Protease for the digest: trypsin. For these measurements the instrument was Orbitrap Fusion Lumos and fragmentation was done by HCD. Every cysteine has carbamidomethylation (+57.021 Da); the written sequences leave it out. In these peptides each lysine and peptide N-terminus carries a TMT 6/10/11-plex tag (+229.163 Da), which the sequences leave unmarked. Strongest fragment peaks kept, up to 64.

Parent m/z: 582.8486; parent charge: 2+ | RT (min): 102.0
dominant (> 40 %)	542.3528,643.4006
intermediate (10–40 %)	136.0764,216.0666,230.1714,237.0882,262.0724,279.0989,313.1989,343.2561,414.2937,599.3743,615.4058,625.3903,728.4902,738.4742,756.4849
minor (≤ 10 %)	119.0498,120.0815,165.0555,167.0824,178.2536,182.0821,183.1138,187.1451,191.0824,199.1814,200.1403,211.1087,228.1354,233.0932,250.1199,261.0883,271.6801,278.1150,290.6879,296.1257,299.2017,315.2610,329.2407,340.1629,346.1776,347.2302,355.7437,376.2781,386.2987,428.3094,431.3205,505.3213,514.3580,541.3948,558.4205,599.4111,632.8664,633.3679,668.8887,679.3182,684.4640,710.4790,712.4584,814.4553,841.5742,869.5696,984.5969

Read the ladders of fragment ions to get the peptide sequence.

A neutral mass of 1163.683 Da follows from the precursor at m/z 582.8486 with charge 2+.

We read the b series from the N-terminus, starting from a proton (1.007):
b1 343.2561: +342.2488 = L/I with the terminal +229.16
b2 414.2937: +71.0376 = A
b3 542.3528: +128.0591 = Q
b4 643.4006: +101.0478 = T
b5 756.4849: +113.0843 = L/I
b6 869.5696: +113.0847 = L/I
From the last b ion up to MH+ less water: 277.11 = a gap (could be N + Y, in either order)

The steps fix LAQTLL[277.11 Da], where a mass stands for residues that they leave open. I and L are not distinguished.

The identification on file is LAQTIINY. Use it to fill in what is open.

277.11 Da is NY, whose residues add up to 277.106.
Its calculated mass is 1163.675 Da, and the precursor gives 1163.683.

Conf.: 0.99
Peak labels: y_1 = 182.08, y_2 = 296.13, b_1 = 343.26, b_2 = 414.29, b_3 = 542.35, b_4 = 643.40, b_5 = 756.48, b_6 = 869.57, y_2-18 = 278.12, y_2-17 = 279.10, b_4-18 = 625.39, b_5-18 = 738.47, a_1 = 315.26, a_2 = 386.30, a_3 = 514.36, a_4 = 615.41, a_5 = 728.49, a_6 = 841.57, IN-28 internal = 200.14, IN internal = 228.14, Y immonium = 136.08, cleaved tag = 230.17